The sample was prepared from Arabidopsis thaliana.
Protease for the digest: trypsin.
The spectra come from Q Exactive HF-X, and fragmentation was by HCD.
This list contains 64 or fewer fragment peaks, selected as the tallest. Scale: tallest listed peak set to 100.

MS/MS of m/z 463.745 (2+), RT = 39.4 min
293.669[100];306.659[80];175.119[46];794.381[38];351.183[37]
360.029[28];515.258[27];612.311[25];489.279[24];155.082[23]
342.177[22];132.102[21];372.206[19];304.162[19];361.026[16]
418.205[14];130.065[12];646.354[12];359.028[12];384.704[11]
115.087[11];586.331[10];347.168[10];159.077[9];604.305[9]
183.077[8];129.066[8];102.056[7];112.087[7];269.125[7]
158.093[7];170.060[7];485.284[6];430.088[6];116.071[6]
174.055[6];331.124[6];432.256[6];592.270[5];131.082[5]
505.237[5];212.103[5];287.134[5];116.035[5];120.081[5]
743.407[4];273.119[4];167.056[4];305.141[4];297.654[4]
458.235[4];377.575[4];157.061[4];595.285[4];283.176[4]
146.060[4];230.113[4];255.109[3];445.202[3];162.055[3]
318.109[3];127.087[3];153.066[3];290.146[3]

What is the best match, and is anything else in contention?
1. ASRPPQDR (99%)

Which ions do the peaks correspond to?
112.09  imm(R-NH3)
131.08  a2+
158.09  y1-NH3+
159.08  b2+
175.12  y1+
273.12  y2-NH3+
290.15  y2+
297.65  y5-H2O++
306.66  y5++
418.21  y3+
515.26  y4+
595.29  y5-NH3+
612.31  y5+

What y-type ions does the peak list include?
y1, y2, y3, y4 and y5.

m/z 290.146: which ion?
m/z 290.146 is identified as y2+, representing the last 2 residues (DR), charge 1+.